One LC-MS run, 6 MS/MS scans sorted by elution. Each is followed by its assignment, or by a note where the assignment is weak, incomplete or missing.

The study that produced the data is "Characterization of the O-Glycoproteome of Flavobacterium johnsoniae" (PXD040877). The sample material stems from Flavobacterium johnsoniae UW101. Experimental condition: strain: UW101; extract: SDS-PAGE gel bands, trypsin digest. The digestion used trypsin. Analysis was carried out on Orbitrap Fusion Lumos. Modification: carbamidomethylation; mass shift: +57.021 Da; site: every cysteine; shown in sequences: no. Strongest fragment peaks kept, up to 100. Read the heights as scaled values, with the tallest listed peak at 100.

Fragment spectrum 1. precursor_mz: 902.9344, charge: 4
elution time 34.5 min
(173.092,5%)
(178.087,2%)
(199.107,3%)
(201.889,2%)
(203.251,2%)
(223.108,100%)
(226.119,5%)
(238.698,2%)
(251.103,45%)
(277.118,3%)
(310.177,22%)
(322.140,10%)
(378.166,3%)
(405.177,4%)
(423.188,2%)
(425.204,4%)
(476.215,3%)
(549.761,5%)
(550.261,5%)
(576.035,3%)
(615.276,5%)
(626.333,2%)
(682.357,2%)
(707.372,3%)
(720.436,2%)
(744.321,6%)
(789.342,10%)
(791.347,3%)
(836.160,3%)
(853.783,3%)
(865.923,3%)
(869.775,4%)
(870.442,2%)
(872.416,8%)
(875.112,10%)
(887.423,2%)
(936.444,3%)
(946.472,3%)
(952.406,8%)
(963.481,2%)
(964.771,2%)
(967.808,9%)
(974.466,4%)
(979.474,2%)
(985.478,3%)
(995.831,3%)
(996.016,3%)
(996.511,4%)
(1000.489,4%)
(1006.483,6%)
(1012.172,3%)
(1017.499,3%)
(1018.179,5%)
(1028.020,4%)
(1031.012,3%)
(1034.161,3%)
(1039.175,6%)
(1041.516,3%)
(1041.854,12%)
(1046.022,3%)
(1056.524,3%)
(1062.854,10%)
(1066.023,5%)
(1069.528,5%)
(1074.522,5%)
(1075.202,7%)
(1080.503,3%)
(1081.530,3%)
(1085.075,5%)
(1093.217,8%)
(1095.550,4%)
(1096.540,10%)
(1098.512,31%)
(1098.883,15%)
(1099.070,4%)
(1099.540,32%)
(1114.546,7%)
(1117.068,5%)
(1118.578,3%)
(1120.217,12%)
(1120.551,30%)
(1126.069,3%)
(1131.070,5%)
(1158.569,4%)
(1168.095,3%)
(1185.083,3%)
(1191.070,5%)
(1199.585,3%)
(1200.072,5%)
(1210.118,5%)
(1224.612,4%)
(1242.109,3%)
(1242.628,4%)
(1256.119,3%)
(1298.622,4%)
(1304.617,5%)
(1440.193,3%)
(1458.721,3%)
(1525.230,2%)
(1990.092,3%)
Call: SYATAVDYDVRPTDRPGM(+15.99)SVISIPEKEW(+3.99)DYK 0.50; SYATAVDYDVRPTDRP(+15.99)GMSVISIPEKEW(+3.99)DYK 0.35
These differ only in where the modification sits.
Labelled peaks under the best match:
a2+	223.11
b2+	251.10
y8+	1098.51
y29+++ iso1	1120.55
y2+	310.18
y29+++	1120.22
b3+	322.14
y27+++	1062.85
y22+++	875.11
y28+++	1096.54
int PEKEW(+3.99)D	789.34
y24+++	967.81
y6+	872.42
y26+++	1039.18
y5+	744.32
y4+	615.28
b22-NH3++	1191.07
y8++ iso1	550.26
y8++	549.76
int AT	173.09
y3+	425.20
y10+	1298.62
y17++	1028.02
y17-CH4SO++ iso1	996.51
b4-H2O+	405.18
b5-H2O+	476.22
b23++	1256.12
y8-H2O+	1080.50
int PT	199.11
int VDY	378.17
b22++	1199.59
y17-CH4SO++	996.02
b4+	423.19

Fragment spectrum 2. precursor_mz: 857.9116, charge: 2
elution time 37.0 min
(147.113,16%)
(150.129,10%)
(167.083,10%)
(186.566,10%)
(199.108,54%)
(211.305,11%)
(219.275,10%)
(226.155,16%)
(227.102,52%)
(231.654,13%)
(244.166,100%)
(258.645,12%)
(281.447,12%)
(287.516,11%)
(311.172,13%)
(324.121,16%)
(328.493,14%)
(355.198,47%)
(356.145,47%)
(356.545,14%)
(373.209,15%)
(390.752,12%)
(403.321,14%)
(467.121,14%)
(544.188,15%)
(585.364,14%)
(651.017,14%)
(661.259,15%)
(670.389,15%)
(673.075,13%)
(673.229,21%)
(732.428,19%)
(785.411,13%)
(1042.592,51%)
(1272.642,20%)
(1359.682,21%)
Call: unknown

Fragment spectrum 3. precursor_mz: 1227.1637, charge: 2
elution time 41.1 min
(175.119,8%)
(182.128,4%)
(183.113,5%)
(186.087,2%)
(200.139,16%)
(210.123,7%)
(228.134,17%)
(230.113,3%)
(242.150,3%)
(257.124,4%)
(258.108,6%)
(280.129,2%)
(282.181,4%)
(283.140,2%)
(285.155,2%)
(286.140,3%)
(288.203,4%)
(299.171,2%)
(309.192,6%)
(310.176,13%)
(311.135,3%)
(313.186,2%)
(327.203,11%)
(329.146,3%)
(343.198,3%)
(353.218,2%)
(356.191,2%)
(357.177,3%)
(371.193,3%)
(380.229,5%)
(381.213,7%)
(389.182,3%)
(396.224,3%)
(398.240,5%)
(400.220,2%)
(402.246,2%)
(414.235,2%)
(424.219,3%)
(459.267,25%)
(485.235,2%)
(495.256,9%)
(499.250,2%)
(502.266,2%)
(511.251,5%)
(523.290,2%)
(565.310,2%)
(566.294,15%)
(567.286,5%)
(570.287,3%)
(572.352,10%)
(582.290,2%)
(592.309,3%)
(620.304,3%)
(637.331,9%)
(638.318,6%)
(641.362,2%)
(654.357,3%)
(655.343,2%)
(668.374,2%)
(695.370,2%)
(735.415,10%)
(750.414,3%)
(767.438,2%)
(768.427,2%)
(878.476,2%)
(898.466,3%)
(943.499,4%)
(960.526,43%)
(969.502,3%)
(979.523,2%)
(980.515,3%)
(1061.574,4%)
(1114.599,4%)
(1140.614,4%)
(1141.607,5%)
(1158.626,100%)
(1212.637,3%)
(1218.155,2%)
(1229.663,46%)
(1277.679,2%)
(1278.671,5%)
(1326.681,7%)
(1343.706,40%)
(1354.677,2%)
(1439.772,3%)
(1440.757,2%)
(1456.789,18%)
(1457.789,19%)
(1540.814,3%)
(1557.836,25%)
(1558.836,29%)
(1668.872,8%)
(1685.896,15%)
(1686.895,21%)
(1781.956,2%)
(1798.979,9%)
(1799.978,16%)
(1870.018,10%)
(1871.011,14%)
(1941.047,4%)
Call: QVVAN(+0.98)AALQTLNAPTPQYIGNIR 0.98
Calculated monoisotopic mass: 2452.3074 Da
Precursor mass error: +2.2 ppm
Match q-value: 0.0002
Labelled peaks:
y10+	1158.63
y11+	1229.66
y8+	960.53
y12+	1343.71
y14+ iso1	1558.84
y4+	459.27
y14+	1557.84
y15+ iso1	1686.90
y13+ iso1	1457.79
y13+	1456.79
b2+	228.13
a2+	200.14
y16+ iso1	1799.98
b6-H2O+	566.29
y15+	1685.90
y17+ iso1	1871.01
b3-NH3+	310.18
b3+	327.20
y6+	735.42
y5+	572.35
y17+	1870.02
b5-H2O+	495.26
b7-H2O+	637.33
y16+	1798.98
y1+	175.12
y15-NH3+	1668.87
b2-H2O+	210.12
b4-NH3+	381.21
y12-NH3+	1326.68
b3-H2O+	309.19
int AN(+0.98)A	258.11
b7-NH3+	638.32
b4+	398.24
b13-NH3+	1278.67
b4-H2O+	380.23
y10-NH3+	1141.61
y8-NH3+	943.50
y18+	1941.05
y2+	288.20
y9+	1061.57
y10-H2O+	1140.61
int N(+0.98)AAL	371.19
b8-H2O+	750.41
int LQ	242.15
int PQY	389.18
y14-NH3+	1540.81
int AN(+0.98)AA	329.15
int PTPQ	424.22
int VAN(+0.98)A	357.18
int QT	230.11
y11-NH3+	1212.64
int LNAP	396.22
y13-NH3+	1439.77
int VAN(+0.98)	286.14
int LQT	343.20
y3+	402.25
int IGN	285.16
int LNA	299.17
int TLNA	400.22
int ALQT	414.24
int ALQ	313.19
int PQYI	502.27
b9-H2O+	878.48
b7+	655.34
b8+	768.43
parent-H2O++	1218.16
int NA	186.09
b10-H2O+	979.52
y16-NH3+	1781.96
int NAP	283.14
b13-H2O+	1277.68

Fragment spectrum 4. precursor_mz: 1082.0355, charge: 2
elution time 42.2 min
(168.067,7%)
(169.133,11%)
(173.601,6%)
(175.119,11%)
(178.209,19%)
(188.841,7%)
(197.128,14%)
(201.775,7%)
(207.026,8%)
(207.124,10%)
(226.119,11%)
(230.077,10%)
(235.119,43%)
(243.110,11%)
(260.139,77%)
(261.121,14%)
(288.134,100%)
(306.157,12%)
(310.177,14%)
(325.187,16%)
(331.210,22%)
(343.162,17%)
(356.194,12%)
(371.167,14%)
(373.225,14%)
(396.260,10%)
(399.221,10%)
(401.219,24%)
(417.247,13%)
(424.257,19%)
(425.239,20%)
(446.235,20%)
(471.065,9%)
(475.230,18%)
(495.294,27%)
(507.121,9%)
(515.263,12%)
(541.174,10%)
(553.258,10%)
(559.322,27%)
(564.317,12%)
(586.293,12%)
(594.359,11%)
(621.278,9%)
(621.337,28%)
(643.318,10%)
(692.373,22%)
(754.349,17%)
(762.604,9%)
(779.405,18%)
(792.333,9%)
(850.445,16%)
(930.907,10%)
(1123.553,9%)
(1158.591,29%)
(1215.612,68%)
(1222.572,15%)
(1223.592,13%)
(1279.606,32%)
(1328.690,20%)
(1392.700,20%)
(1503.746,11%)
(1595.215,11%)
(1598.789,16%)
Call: (+26.02)-NFINQQLGPQM(+15.99)ASAGFGNVK 0.85
Calculated monoisotopic mass: 2162.0579 Da
Precursor mass error: -0.7 ppm
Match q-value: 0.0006
Labelled peaks:
b2+	288.13
a2+	260.14
y13-CH4SO+	1215.61
y13+	1279.61
y12-CH4SO+	1158.59
y6+	621.34
b3+	401.22
y7+	692.37
y14-CH4SO+	1328.69
y14+	1392.70
y8+	779.41
b6-NH3+	754.35
y9+	850.45
a3+	373.23
int NQQ	371.17
y4+	417.25
y5+	564.32
b4+	515.26
int INQ	356.19
y15-NH3+	1503.75
b5+	643.32

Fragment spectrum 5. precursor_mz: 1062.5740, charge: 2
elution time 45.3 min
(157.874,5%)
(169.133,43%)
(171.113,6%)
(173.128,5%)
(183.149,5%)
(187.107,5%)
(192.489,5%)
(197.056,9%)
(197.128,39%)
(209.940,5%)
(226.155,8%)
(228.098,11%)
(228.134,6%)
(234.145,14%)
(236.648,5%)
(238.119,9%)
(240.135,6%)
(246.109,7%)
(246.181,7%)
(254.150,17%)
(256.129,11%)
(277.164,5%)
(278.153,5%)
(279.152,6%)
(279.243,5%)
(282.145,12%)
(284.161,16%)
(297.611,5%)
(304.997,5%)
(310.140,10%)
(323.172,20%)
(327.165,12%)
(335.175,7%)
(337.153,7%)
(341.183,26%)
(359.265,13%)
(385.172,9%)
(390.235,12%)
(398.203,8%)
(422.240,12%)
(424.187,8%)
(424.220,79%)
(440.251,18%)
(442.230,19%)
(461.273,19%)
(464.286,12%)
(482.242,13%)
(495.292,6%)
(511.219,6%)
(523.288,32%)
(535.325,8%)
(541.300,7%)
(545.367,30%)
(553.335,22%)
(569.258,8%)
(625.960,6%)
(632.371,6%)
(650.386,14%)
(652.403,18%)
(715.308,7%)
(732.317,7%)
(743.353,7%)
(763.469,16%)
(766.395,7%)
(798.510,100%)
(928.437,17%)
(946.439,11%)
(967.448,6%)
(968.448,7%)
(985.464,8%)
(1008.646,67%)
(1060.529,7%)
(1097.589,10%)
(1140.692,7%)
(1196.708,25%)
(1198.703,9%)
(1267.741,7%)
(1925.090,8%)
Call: (+26.02)-AVSGTVSDNAGMPLPGVSVLVK 0.90
Calculated monoisotopic mass: 2123.1296 Da
Precursor mass error: +1.8 ppm
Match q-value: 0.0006
Labelled peaks:
y8+	798.51
b5-H2O+	424.22
y10+	1008.65
a2+	169.13
b2+	197.13
b6-H2O+	523.29
y5+	545.37
b4+	341.18
y12+	1196.71
int PGVSVL	553.34
b4-H2O+	323.17
b5+	442.23
int PGVSV	440.25
b10+	928.44
int PGV	254.15
b3+	284.16
y3+	359.27
int PLPGV	464.29
int SGT-H2O	228.10
b11+	985.46
b6+	541.30
y2+	246.18
int SGT	246.11
b8+	743.35
b11-H2O+ iso1	968.45
y13+	1267.74
b11-H2O+	967.45
int VS	187.11

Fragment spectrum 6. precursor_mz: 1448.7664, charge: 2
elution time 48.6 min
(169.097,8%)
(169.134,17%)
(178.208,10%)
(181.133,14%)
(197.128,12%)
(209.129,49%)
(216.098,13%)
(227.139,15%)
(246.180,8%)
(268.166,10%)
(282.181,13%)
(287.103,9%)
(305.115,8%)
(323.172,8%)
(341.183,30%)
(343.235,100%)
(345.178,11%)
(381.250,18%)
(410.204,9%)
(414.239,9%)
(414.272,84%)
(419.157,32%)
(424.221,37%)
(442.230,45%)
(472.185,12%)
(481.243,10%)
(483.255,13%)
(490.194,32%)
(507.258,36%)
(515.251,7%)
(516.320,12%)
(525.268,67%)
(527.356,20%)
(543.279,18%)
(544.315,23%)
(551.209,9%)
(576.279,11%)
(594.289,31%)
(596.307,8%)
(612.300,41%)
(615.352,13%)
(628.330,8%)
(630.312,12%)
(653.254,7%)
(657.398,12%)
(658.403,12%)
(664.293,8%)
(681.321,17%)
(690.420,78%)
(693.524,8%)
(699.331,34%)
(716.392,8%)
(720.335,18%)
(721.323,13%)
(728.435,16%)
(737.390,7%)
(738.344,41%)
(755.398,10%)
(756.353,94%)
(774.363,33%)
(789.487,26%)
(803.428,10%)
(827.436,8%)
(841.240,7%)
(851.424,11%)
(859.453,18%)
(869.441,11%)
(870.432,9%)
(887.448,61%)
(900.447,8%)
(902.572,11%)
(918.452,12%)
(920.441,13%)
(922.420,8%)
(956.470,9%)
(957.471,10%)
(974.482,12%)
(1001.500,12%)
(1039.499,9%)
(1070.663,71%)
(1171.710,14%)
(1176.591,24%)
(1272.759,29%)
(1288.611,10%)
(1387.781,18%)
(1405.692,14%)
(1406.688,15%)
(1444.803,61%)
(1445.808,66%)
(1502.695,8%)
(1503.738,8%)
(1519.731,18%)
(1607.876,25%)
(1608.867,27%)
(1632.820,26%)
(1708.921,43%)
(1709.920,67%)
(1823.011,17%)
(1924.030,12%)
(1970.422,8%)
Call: (+42.01)-LANTTSSGISTITYGDTTPALVYIAPVK 0.90
Calculated monoisotopic mass: 2895.5117 Da
Precursor mass error: +2.3 ppm
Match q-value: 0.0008
Labelled peaks:
y3+	343.24
b8-H2O+	756.35
y4+	414.27
y6+	690.42
y10+	1070.66
b5-H2O+	525.27
y16+ iso1	1709.92
y14+ iso1	1445.81
y14+	1444.80
b9+	887.45
b2-H2O+	209.13
b4+	442.23
y16+	1708.92
b6-H2O+	612.30
b4-H2O+	424.22
b7-H2O+	699.33
b8+	774.36
b3+	341.18
y12+	1272.76
y15+ iso1	1608.87
y7+	789.49
y15+	1607.88
int PALVY	544.32
y5+	527.36
y13+	1387.78
int PALV	381.25
b5+	543.28
a9+	859.45
int PV-CO	169.13
b2+	227.14
y11+	1171.71
int PAL	282.18
int NT	216.10
int PV	197.13
b6+	630.31
int PALVYI	657.40
b10+	974.48
int SSGI	345.18
y8+	902.57
b9-H2O+	869.44
b10-H2O+ iso1	957.47
int APV	268.17
b10-H2O+	956.47
a4+	414.24
y2+	246.18
int PA	169.10
b3-H2O+	323.17